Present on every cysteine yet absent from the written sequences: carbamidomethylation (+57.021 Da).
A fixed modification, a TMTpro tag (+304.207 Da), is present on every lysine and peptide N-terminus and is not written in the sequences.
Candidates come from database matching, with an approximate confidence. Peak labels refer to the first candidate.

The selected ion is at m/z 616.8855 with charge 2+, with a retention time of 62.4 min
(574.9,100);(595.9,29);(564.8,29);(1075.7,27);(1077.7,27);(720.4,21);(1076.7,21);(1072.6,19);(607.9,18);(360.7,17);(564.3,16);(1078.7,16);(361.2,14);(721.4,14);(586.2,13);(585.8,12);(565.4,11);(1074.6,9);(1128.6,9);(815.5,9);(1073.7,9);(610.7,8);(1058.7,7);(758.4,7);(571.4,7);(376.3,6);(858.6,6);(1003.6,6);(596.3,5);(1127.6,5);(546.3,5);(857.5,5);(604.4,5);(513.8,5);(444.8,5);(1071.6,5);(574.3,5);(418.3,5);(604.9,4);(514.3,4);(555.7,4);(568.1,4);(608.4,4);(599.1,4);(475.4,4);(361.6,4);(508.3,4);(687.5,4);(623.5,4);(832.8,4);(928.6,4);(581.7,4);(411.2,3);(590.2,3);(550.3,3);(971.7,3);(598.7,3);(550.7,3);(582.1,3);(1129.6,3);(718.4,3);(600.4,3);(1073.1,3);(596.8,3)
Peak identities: 758.4: y8, 857.5: y9 +V, 376.3: b1 +A, 475.4: b2 +V, 574.3: b3 +V, 687.5: b4 +L, 858.6: b7 +GGG, 971.7: b8 +I, 1058.7: b9 +S, 607.9: p-H2O 2+
Potential peptides:
1) AVVLGGGISR (90%)
Modifications: only the fixed ones
Elemental formula: C48[13C]7H98N14[15N]2O15
Mass error: -0.7 ppm
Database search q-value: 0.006
Observed mass: 1231.756 Da
Stretches of unproven order: none

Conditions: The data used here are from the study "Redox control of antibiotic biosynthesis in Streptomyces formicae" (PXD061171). This one is from Streptomyces formicae. Sample conditions: material: whole-cell biomass; medium: SFM agar; time: 5 days growth. Proteins were proteolysed with trypsin. Instrument: Orbitrap Eclipse, CID. Fragment masses are of low resolution, good to about 0.5 m/z.